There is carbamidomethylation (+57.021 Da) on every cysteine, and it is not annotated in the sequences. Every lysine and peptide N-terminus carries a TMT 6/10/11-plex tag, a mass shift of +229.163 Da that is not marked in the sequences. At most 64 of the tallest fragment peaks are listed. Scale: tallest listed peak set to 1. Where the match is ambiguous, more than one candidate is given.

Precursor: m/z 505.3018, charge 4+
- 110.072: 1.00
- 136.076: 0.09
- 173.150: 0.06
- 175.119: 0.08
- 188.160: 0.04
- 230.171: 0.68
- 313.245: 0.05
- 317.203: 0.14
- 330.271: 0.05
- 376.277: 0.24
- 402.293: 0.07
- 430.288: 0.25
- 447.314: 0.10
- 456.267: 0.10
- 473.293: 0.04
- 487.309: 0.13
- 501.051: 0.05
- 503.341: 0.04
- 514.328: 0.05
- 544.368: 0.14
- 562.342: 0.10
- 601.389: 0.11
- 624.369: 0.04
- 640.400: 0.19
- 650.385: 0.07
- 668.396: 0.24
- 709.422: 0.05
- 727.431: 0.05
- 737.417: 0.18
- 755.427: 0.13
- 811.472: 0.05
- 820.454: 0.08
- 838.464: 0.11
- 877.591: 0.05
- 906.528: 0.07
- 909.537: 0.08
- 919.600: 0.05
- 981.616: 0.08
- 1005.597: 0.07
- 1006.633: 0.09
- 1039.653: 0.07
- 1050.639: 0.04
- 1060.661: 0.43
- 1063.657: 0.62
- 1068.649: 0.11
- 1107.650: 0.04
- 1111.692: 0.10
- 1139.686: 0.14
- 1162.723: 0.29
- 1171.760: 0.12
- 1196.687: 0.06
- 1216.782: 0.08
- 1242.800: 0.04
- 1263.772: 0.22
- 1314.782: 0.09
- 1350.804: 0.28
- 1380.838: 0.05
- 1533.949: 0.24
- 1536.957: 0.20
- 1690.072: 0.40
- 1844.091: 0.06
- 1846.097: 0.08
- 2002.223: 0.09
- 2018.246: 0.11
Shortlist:
1. SITHSTVGSKGEK (0.99)
Mods: only the fixed ones; Elemental formula: C79[13C]12H155N20[15N]3O27; Precursor error: +0.2 ppm; Intensity explained: 58%; Backbone bonds with an ion: 10 of 12; From protein: Histone-lysine N-methyltransferase EHMT1 (EHMT1, Q9H9B1); Protein's organism: Homo sapiens
Fragment annotation: y1 = 376.28, y3 = 562.34, y4 = 919.60, y5 = 1006.63, y6 = 1063.66, y7 = 1162.72, y8 = 1263.77, y9 = 1350.80, b1 = 317.20, b2 = 430.29, b4 = 668.40, b5 = 755.43, y2-H2O = 487.31, b4-H2O = 650.39, b5-H2O = 737.42, b6-H2O = 838.46, a2 = 402.29, a3 = 503.34, a4 = 640.40, a5 = 727.43, p-NH3^4 = 501.05, internal VGSK = 601.39, immonium H = 110.07, cleaved tag = 230.17

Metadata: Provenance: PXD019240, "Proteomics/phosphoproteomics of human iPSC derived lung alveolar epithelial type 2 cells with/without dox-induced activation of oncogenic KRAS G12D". Sample origin: Homo sapiens. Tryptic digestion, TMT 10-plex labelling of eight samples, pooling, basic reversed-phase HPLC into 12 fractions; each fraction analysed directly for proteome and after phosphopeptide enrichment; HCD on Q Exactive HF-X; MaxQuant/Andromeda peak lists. Conditions of this sample: strain: iPSC line with NKX2-1 GFP and SFTPC tdTomato reporters; material: iPSC-derived alveolar epithelial type 2 cells; genotype: doxycycline-inducible KRAS G12D in AAVS1; extract: whole proteome; tmt mix: doxycycline vs vehicle. The digestion used trypsin. The instrument was Q Exactive HF-X. Multiply charged fragments may be listed at their singly charged m/z, since the data were charge-deconvoluted.